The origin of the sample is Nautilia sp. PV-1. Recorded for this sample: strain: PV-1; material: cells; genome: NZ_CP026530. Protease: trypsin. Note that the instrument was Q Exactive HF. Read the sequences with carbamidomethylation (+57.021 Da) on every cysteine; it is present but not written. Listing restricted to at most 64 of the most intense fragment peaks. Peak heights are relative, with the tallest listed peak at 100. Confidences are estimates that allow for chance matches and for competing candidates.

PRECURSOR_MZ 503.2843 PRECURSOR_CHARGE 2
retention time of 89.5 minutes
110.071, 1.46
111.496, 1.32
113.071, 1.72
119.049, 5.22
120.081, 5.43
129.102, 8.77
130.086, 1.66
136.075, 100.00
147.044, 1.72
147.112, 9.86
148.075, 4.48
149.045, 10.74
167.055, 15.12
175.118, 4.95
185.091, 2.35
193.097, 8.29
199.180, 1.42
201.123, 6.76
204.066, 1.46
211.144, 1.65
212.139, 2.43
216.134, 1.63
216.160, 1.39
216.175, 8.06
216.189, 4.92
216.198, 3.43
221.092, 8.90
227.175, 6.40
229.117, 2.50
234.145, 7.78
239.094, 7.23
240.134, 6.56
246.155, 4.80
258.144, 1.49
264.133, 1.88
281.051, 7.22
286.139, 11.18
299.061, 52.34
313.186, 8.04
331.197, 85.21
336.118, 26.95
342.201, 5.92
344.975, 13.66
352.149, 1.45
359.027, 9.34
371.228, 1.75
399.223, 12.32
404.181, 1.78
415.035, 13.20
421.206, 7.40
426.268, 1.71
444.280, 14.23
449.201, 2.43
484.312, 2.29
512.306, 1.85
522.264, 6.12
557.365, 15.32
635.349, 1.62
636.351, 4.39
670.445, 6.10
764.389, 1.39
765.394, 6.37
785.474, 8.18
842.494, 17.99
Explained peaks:
  147.112 y1+
  234.145 y2+
  331.197 y3+
  444.280 y4+
  557.365 y5+
  670.445 y6+
  785.474 y7+
  842.494 y8+
  221.092 b2+
  336.118 b3+
  449.201 b4+
  129.102 y1-H2O+
  130.086 y1-NH3+
  216.134 y2-H2O+
  313.186 y3-H2O+
  426.268 y4-H2O+
  193.097 a2+
  421.206 a4+
  185.091 int. PS
  199.180 int. IL-CO
  201.123 int. DI-CO
  211.144 int. LP
  227.175 int. IL
  229.117 int. DI
  286.139 int. GDI
  342.201 int. DIL
  399.223 int. GDIL
  136.075 immonium Y
Candidate: YGDILLPSK, 0.99
Modifications: none | Chemical formula: C47H76N10O14 | Calculated monoisotopic mass: 1004.5542 Da